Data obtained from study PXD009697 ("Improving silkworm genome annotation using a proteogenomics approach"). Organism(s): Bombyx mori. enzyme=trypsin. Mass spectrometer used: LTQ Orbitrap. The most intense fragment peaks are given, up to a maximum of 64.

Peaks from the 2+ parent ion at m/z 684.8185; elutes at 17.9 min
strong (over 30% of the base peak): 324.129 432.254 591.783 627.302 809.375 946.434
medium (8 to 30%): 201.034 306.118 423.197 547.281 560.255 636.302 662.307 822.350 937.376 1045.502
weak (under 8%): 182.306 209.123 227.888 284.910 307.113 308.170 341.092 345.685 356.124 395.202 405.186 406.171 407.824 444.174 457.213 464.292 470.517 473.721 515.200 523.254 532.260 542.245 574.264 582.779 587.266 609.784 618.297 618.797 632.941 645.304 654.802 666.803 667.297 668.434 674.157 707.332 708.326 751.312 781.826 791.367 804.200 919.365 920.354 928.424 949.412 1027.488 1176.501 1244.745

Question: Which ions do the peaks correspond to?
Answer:
- y3 +KER, 432.254
- y4 +D, 547.281
- y5 +D, 662.307
- y6 +F, 809.375
- y7 +H, 946.434
- y7^2+, 473.721
- y8 +V, 1045.502
- y8^2+, 523.254
- y9^2+ +H, 591.783
- y10^2+ +A, 627.302
- b3 +N[Deamidated]AH, 324.129
- b4 +V, 423.197
- b5 +H, 560.255
- b7 +FD, 822.350
- b8 +D, 937.376
- y6-18, 791.367
- y7-18, 928.424
- y8-18, 1027.488
- y9-18^2+, 582.779
- y10-18^2+, 618.297
- b3-18, 306.118
- b4-17, 406.171
- b5-18, 542.245
- b8-18, 919.365
- b8-17, 920.354
- b10-18, 1176.501
- a4, 395.202
- a5, 532.260
- AHV internal, 308.170
- y10-18^2+ isotope, 618.797

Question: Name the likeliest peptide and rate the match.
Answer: N[Deamidated]AHVHFDDKER, 0.99

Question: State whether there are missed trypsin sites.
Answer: 1, located after K9.

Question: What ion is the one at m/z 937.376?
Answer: The signal at m/z 937.376 is annotated b8: the first 8 residues (NAHVHFDD), charge 1+.